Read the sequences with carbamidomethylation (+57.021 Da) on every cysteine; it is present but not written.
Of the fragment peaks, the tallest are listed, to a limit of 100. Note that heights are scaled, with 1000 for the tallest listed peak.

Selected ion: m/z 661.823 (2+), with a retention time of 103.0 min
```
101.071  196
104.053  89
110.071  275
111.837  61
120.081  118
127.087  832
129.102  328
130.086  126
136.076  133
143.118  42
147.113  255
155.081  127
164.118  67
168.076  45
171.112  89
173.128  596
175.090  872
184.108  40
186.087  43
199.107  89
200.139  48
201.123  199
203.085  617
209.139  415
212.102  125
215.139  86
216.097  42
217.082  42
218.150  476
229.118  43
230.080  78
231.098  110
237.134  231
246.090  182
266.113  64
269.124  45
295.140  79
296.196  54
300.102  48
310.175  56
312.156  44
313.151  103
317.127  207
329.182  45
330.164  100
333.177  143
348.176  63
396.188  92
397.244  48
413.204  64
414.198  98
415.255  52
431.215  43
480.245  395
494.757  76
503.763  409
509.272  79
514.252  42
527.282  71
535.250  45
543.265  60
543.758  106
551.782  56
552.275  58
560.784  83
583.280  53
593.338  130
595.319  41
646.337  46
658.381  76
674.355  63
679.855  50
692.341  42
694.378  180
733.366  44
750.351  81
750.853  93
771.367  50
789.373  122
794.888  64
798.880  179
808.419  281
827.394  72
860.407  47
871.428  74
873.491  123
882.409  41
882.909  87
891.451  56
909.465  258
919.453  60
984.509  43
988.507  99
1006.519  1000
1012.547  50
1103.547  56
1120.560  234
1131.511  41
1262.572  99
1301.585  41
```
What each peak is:
imm. M 104.05
imm. F 120.08
y1-H2O 129.10
y1-NH3 130.09
y1 147.11
int. PT-CO 171.11
a2 175.09
int. NP-CO 184.11
int. PT 199.11
y2-H2O 200.14
y2-NH3 201.12
b2 203.09
int. NP 212.10
int. TI 215.14
int. TN 216.10
y2 218.15
int. MN 246.09
int. NPT-H2O 295.14
b3-NH3 300.10
int. NPT 313.15
b3 317.13
int. NTI 329.18
y3 333.18
int. PTNT 414.20
y4 480.25
y9-H2O++ 494.76
y9++ 503.76
int. PTNTI 527.28
y10-H2O++ 551.78
y10-NH3++ 552.28
y10++ 560.78
int. PTNTIF 674.36
y6 694.38
y7 808.42
y8-H2O 891.45
y8 909.47
y9-H2O 988.51
y9 1006.52
y10 1120.56
Assignment: AMNPTNTIFDAK
Confidence: very strong
Elemental formula: C57H91N15O19S; Calculated monoisotopic mass: 1321.6336 Da; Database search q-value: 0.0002; Neutral mass: 1321.631 Da; Cleavage: one end was not made by the enzyme

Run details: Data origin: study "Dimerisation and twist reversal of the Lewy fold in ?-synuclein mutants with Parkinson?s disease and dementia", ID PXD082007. Source species: Homo sapiens. Sample conditions: material: brain; extract: sarkosyl-insoluble fraction; method: label-free LC-MS/MS, Q Exactive Plus. The protein sample was treated with trypsin for digestion. The spectra were recorded with HCD fragmentation.